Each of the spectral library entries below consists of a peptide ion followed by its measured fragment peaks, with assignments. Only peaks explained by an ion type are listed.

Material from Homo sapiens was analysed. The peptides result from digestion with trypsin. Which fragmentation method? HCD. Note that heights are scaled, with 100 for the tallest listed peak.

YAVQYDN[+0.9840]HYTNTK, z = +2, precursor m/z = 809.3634
129.102 4 y1-H2O
136.075 27 Imm-Y
147.113 3 y1
207.113 46 a2
228.134 32 internal VQ
235.107 100 b2
248.159 7 y2
292.129 4 internal QY
299.170 4 internal AVQ
334.175 18 b3
362.201 6 y3
462.234 8 b4
463.252 24 y4
626.315 22 y5
633.770 14 y10-H2O^2
634.264 26 y10-NH3^2
683.304 5 y11-H2O^2
692.312 14 y11^2
763.370 35 y6
878.395 33 y7
992.408 7 b8
993.425 30 y8
1138.472 17 y9-H2O
1156.494 50 y9
1284.544 14 y10
Match probability: 0.99

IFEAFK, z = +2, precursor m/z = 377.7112
120.081 67 Imm-F
129.102 24 y1-H2O
130.087 11 y1-NH3
147.113 28 y1
173.092 2 internal EA-CO
183.076 3 internal EA-H2O
201.087 10 internal EA
233.165 39 a2
249.123 12 internal FE-CO
261.160 8 b2
276.171 7 y2-H2O
277.119 34 internal FE
294.181 42 y2
330.146 1 internal FEA-H2O
348.156 43 internal FEA
365.218 37 y3
476.251 26 y4-H2O
494.261 49 y4
623.319 1 y5-H2O
641.330 100 y5
Match probability: 0.98